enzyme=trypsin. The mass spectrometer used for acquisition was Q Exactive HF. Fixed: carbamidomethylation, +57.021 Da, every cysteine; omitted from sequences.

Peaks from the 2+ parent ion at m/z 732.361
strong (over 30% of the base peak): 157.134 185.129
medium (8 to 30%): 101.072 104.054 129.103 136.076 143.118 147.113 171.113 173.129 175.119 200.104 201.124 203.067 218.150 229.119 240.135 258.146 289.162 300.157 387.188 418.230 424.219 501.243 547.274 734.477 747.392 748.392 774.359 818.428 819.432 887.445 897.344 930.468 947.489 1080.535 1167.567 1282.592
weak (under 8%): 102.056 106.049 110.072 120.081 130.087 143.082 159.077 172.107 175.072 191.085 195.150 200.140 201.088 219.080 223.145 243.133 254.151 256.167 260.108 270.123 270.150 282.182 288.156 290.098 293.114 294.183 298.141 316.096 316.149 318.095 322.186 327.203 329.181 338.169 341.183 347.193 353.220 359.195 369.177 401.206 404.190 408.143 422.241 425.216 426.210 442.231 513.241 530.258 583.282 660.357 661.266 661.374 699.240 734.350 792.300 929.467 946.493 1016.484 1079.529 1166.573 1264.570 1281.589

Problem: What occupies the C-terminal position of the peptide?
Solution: Lysine (K).

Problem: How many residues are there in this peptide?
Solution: Length: 14 residues.

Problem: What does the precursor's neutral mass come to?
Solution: Using (m/z − 1.00728) × 2, the mass is 1462.707 Da.

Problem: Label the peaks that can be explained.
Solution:
147.113,y1
218.150,y2
347.193,y3
418.230,y4
547.274,y5
660.357,y6
747.392,y7
818.428,y8
946.493,y9
185.129,b2
300.157,b3
387.188,b4
129.103,y1-H2O
130.087,y1-NH3
200.140,y2-H2O
201.124,y2-NH3
329.181,y3-H2O
401.206,y4-NH3
929.467,y9-NH3
530.258,y10-H2O(2+)
369.177,b4-H2O
157.134,a2
359.195,a4
298.141,internal LDS-H2O
316.149,internal LDS
101.072,Imm-Q
102.056,Imm-E
104.054,Imm-M

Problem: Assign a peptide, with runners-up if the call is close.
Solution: ALDSMQASLEAEAK
How sure: confident